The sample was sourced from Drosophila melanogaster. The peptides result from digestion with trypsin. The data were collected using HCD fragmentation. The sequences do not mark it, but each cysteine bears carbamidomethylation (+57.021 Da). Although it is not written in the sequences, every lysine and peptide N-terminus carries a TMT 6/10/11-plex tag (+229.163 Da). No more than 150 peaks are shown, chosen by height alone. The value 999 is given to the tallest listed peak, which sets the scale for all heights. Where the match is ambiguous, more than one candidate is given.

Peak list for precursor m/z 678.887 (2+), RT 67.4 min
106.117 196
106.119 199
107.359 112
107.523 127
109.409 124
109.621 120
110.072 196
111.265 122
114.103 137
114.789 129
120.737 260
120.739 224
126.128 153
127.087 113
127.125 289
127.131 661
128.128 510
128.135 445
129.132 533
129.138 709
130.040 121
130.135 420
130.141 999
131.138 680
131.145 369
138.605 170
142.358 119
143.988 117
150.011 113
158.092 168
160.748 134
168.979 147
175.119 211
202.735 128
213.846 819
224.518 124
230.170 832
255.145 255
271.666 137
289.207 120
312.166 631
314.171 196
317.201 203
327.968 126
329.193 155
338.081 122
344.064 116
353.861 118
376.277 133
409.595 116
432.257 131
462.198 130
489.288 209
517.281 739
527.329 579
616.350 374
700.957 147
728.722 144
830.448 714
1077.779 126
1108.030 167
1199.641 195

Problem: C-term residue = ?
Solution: R (arginine).

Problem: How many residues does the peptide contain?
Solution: It contains 11 residues.

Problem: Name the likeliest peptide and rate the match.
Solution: SAEVVDVVGPR - 0.99

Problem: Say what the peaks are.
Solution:
130.141 reporter
230.170 tag ion
517.281 b3
830.448 b6
129.138 reporter
131.138 reporter
127.131 reporter
312.166 y3-NH3
527.329 y5
129.132 reporter
128.128 reporter
128.135 reporter
130.135 reporter
616.350 b4
131.145 reporter
127.125 reporter
255.145 y2-NH3
175.119 y1
489.288 a3
317.201 b1
314.171 internal VVD
158.092 y1-NH3
329.193 y3
126.128 reporter
289.207 a1

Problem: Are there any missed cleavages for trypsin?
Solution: None present.

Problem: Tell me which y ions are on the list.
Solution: y1, y3 and y5.

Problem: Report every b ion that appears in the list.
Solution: b1, b3, b4 and b6.